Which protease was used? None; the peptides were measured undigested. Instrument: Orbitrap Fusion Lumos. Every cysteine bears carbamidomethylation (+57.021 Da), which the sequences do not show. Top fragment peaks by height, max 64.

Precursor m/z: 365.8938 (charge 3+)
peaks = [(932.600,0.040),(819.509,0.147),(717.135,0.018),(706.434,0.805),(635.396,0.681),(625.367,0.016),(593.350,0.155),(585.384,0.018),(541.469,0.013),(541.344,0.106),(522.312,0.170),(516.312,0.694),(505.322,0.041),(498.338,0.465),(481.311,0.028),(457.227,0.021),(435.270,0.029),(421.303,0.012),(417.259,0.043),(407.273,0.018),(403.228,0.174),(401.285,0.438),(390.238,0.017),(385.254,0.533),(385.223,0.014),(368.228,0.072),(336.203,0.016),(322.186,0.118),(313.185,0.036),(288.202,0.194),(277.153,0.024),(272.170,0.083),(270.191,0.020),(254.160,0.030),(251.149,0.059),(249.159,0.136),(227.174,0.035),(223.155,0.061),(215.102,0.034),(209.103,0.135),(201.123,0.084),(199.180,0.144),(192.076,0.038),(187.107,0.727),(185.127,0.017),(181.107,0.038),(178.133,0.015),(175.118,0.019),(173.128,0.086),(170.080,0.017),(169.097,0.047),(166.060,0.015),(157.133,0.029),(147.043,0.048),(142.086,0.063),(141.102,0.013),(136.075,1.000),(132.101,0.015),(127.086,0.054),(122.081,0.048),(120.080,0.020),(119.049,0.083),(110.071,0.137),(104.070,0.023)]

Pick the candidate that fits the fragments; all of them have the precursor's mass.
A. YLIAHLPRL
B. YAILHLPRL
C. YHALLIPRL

Select A (YLIAHLPRL). Looking at matched b and y ions, we get 10 for A, 6 for B and 5 for C.

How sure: 0.99
Fragment annotation:
m/z 132.101: y1 +L
m/z 288.202: y2 +R
m/z 385.254: y3 +P
m/z 498.338: y4 +L
m/z 635.396: y5 +H
m/z 706.434: y6 +A
m/z 819.509: y7 +I
m/z 932.600: y8 +L
m/z 277.153: b2 +YL
m/z 390.238: b3 +I
m/z 270.191: y2-H2O
m/z 368.228: y3-NH3
m/z 481.311: y4-NH3
m/z 249.159: a2
m/z 157.133: internal IA-CO
m/z 181.107: internal AH-CO
m/z 185.127: internal IA
m/z 199.180: internal LI-CO
m/z 209.103: internal AH
m/z 223.155: internal HL-CO
m/z 227.174: internal LI
m/z 251.149: internal HL
m/z 254.160: internal PR
m/z 322.186: internal IAH
m/z 435.270: internal LIAH
m/z 110.071: Imm-H
m/z 136.075: Imm-Y